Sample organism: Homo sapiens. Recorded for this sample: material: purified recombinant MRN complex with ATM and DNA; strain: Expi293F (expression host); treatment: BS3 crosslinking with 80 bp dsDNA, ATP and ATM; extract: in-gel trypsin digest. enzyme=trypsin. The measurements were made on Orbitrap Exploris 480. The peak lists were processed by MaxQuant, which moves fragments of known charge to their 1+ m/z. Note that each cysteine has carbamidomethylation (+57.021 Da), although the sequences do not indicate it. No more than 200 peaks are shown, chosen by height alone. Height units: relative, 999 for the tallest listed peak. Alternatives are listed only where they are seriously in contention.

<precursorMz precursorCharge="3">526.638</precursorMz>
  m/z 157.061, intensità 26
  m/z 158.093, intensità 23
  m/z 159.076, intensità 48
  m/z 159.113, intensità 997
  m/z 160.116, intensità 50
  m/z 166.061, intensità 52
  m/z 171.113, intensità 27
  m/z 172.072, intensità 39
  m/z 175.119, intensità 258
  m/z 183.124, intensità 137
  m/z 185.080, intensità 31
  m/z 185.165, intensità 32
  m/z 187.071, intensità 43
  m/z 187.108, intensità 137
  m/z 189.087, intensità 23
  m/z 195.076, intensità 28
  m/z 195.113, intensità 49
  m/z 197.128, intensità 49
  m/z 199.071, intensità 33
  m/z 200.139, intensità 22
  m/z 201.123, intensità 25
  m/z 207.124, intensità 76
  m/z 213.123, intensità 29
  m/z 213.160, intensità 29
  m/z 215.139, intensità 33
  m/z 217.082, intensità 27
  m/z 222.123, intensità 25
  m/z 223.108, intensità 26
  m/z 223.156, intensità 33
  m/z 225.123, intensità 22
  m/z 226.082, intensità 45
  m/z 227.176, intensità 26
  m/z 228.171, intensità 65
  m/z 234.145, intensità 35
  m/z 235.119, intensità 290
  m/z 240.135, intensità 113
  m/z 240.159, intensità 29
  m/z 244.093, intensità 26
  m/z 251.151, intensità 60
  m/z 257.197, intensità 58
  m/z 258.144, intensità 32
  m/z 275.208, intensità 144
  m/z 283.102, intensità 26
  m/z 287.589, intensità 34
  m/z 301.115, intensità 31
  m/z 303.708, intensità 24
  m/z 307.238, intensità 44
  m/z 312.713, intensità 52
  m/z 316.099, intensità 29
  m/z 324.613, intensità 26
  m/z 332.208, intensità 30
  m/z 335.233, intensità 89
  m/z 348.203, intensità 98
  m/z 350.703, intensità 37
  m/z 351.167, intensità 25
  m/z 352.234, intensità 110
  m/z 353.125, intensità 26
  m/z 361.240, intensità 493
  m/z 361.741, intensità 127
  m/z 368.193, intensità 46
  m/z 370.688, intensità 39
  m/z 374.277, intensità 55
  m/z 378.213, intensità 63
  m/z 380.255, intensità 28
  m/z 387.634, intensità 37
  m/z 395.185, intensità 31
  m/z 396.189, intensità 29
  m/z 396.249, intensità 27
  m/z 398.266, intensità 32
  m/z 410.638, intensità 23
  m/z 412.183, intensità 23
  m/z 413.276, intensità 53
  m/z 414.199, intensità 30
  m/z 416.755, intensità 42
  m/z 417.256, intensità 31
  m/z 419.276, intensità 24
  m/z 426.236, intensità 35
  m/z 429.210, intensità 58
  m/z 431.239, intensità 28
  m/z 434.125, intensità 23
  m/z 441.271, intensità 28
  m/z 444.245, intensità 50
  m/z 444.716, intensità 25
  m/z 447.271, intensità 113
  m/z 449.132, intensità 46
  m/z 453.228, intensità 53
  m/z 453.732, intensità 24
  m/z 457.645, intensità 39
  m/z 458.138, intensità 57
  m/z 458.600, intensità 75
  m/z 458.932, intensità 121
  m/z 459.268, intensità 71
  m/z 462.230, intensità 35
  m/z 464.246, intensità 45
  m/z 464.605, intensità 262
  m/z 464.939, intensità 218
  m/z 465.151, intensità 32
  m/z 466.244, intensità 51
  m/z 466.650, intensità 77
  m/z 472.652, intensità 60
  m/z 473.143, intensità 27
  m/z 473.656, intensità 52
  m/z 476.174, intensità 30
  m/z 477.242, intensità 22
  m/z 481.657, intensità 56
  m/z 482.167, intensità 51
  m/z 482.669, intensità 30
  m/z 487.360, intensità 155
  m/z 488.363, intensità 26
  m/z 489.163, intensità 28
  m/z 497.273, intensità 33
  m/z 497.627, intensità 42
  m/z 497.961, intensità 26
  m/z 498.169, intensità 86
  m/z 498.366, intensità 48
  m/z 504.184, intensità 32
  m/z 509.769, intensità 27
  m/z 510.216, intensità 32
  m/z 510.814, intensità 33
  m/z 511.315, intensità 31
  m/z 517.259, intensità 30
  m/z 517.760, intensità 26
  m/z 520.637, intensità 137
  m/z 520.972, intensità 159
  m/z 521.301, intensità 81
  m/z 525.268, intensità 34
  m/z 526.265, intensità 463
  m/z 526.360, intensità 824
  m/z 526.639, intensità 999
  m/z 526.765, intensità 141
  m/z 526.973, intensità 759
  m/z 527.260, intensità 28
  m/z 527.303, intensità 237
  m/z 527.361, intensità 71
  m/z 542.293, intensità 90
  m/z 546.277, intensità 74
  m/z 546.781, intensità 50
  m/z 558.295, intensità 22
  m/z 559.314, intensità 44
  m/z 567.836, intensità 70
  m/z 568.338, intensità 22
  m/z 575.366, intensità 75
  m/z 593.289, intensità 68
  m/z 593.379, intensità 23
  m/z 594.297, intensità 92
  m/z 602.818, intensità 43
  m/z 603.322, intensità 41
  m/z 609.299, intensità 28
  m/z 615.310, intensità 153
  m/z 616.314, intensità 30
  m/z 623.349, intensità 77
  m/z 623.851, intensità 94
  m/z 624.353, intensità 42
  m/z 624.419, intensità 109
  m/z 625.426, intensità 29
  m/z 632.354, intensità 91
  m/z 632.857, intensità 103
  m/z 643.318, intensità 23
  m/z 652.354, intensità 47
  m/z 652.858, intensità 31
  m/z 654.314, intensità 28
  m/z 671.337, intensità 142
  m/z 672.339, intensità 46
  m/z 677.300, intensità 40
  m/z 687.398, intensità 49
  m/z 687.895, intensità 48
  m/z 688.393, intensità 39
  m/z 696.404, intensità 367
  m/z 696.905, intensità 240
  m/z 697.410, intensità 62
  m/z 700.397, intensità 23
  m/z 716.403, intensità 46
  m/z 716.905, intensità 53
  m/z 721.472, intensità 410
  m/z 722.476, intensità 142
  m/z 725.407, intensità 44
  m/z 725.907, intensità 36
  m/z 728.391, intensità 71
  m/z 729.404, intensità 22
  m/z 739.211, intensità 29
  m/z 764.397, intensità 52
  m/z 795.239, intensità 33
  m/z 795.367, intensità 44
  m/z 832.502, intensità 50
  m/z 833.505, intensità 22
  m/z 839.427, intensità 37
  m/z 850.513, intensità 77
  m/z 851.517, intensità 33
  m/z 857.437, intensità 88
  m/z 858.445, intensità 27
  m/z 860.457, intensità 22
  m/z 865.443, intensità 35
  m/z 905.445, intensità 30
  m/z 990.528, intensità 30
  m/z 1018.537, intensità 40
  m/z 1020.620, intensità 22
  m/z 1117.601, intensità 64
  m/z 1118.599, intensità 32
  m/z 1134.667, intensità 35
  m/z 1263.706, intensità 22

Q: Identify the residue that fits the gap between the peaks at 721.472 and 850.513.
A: Subtraction gives 129.041, which matches the residue mass of glutamate (E) (129.043).

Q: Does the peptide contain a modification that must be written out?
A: The answer is no.

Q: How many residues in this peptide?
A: The peptide has 14 residues.

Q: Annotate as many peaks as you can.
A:
y2 +KK	275.21
y3 +V	374.28
y4 +L	487.36
y5 +H	624.42
y5^2+	312.71
y6 +P	721.47
y6^2+	361.24
y7 +E	850.51
y9 +GL	1020.62
y9^2+	510.81
y10 +N	1134.67
y10^2+	567.84
y11 +E	1263.71
y11^2+	632.35
y12^2+ +K	696.40
y12^3+	464.61
y13^3+ +V	497.63
b2 +SV	187.11
b4 +KE	444.25
b6 +NG	615.31
b7 +L	728.39
b8 +E	857.44
b10^2+ +PH	546.28
b11^2+ +L	602.82
b12^2+ +V	652.35
b13^2+ +K	716.40
y2-18	257.20
y7-18	832.50
y7-18^2+	416.76
y11-18^2+	623.35
y12-18^2+	687.40
b4-18	426.24
b8-18	839.43
a2	159.11
a7	700.40
precursor-18^3+	520.64
precursor^3+	526.64
internal GL	171.11
internal NG	172.07
internal LV-28	185.17
internal PH-28	207.12
internal LV	213.16
internal HL-28	223.16
internal EN-18	226.08
internal VK	228.17
internal PH	235.12
internal KE-18	240.14
internal EN	244.09
internal HL	251.15
internal KE	258.14
internal ENG-18	283.10
internal ENG	301.12
internal PHL	348.20
internal ENGL	414.20
internal KENG	429.21
internal PHLV	447.27
internal LEPH	477.24
internal PHLVK	575.37
a2 13C	160.12
y6^2+ 13C	361.74
y7-18^2+ 13C	417.26
y12^3+ 13C	464.94
y4 13C	488.36
y13^3+ 13C	497.96
y9^2+ 13C	511.32
precursor-18^3+ 13C	520.97
precursor^3+ 13C	526.97
precursor^3+ 13C2	527.30
b10^2+ 13C	546.78
y10^2+ 13C	568.34
b11^2+ 13C	603.32
b6 13C	616.31
y11-18^2+ 13C	623.85
y11-18^2+ 13C2	624.35
y5 13C	625.43
y11^2+ 13C	632.86
b12^2+ 13C	652.86
y12-18^2+ 13C	687.90
y12-18^2+ 13C2	688.39
y12^2+ 13C	696.91
y12^2+ 13C2	697.41
b13^2+ 13C	716.91
y6 13C	722.48
y7-18 13C	833.51
y7 13C	851.52
b8 13C	858.45

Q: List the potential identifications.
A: SVKENGLEPHLVKK
Conf.: very high